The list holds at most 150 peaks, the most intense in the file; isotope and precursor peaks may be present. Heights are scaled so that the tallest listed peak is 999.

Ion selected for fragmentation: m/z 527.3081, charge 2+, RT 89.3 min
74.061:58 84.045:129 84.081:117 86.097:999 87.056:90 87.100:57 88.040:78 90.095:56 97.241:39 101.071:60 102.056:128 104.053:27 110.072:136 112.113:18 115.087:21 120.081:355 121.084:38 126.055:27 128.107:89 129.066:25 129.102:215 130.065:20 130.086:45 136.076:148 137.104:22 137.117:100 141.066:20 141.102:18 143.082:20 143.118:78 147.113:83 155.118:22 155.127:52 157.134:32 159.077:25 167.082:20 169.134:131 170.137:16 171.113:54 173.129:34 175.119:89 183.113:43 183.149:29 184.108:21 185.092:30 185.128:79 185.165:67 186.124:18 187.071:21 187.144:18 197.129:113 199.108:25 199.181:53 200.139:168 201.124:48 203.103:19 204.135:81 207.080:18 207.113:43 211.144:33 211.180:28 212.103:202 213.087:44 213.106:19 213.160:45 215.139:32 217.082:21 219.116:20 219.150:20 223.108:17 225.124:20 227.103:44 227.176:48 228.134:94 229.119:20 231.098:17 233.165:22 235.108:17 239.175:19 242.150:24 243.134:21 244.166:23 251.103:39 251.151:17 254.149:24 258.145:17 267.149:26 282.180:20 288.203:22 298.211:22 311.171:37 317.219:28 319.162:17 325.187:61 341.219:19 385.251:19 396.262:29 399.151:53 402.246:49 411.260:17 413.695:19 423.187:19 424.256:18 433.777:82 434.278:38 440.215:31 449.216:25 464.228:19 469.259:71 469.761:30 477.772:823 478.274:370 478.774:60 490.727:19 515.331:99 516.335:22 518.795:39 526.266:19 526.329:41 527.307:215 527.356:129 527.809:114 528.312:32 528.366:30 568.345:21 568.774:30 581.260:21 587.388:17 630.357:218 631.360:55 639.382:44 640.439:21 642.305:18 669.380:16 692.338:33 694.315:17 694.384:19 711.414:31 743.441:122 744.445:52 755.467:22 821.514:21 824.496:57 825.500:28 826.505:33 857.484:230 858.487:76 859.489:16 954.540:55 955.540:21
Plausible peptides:
- VPNIDINLR 99%
PTMs: none
Molecular formula: C46H80N14O14
Theoretical neutral mass: 1052.5978 Da
Precursor error: +3.6 ppm
Stretches of unproven order: none
Fragment annotation: 86.10 = immonium L/I, 87.06 = immonium N, 87.10 = immonium L/I M+1, 88.04 = immonium D, 169.13 = a2, 170.14 = a2 M+1, 175.12 = y1, 184.11 = internal PN-CO, 197.13 = b2, 200.14 = internal NI-CO, 201.12 = internal ID-CO, 212.10 = internal PN, 213.11 = internal PN M+1, 228.13 = internal NI, 229.12 = internal ID, 288.20 = y2, 311.17 = b3, 325.19 = internal PNI, 341.22 = internal INL, 396.26 = a4, 402.25 = y3, 424.26 = b4, 440.22 = internal PNID, 469.26 = y8-NH3^2+, 469.76 = y8-NH3^2+ M+1, 477.77 = y8^2+, 478.27 = y8^2+ M+1, 478.77 = y8^2+ M+2, 515.33 = y4, 516.34 = y4 M+1, 518.80 = p-NH3^2+, 527.31 = p^2+, 527.81 = p^2+ M+1, 528.31 = p^2+ M+2, 630.36 = y5, 631.36 = y5 M+1, 743.44 = y6, 744.45 = y6 M+1, 857.48 = y7, 858.49 = y7 M+1, 859.49 = y7 M+2, 954.54 = y8, 955.54 = y8 M+1

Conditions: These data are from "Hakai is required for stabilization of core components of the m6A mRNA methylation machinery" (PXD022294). Species of origin: Drosophila melanogaster. Sample details: strain: S2R+; material: cells; silac mix: Hakai knockdown (heavy) vs lacZ control knockdown (light), forward. The digestion used trypsin. Acquired on Q Exactive Plus with HCD.